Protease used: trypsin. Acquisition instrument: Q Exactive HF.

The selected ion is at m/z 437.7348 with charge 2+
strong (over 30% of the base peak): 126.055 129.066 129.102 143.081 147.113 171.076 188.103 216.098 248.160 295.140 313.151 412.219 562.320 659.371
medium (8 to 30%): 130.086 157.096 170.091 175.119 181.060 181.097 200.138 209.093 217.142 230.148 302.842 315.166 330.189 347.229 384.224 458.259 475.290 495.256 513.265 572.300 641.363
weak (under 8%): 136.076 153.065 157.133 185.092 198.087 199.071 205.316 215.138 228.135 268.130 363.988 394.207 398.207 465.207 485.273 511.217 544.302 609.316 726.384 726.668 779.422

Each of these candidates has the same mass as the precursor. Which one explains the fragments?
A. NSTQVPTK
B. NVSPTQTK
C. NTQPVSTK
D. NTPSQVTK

D - NTPSQVTK. The number of matched b and y ions is 2 for A, 3 for B, 5 for C and 9 for D.

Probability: 0.99
Ion assignments: {"188.10": "a2", "313.15": "b3", "659.37": "y6", "562.32": "y5", "295.14": "b3-H2O", "129.10": "y1-H2O", "216.10": "b2", "248.16": "y2", "412.22": "internal PSQV", "147.11": "y1", "347.23": "y3", "130.09": "y1-NH3", "458.26": "y4-NH3", "475.29": "y4", "330.19": "y6++", "157.10": "internal PS-CO", "513.27": "internal PSQVT", "641.36": "y6-H2O", "315.17": "internal SQV", "200.14": "internal QV-CO", "230.15": "y2-H2O", "185.09": "internal PS", "198.09": "b2-H2O", "228.14": "internal QV", "511.22": "b5-NH3", "199.07": "b2-NH3"}